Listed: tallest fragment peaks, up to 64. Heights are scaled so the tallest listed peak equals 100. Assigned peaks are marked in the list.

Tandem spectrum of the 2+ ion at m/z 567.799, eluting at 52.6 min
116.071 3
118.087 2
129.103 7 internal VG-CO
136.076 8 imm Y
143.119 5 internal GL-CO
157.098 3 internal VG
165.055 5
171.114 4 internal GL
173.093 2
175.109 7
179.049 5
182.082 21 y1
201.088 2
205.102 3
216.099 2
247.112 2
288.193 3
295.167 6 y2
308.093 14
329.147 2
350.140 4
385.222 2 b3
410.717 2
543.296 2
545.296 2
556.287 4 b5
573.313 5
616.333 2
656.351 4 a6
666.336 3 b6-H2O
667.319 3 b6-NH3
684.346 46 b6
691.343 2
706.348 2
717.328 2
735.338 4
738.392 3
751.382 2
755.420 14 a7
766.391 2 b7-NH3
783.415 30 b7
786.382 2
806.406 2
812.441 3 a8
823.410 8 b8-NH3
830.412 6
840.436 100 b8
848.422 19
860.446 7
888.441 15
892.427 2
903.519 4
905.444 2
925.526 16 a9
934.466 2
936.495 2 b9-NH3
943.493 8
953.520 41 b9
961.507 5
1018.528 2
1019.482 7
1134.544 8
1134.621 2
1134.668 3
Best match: RLDNGQVGLY [99%]
Modifications: none
Chemical formula: C49H79N15O16
Theoretical neutral mass: 1133.5829 Da
Share of listed intensity explained: 65%
Species: Homo sapiens
Residues whose order the peaks leave open: R1-D3, N4-G5
Probable co-eluting peptide: NEWDKIPSM(ox) [z=2] - y3 (350.14) | y6 (706.35) | b6 (786.38) | y7 (892.43)

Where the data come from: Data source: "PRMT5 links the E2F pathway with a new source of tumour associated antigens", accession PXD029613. The sample was obtained from Homo sapiens. Experimental condition: strain: HCT116; material: colon cancer cells. Enzyme field: none; sample not digested. MS used: Orbitrap Fusion Lumos.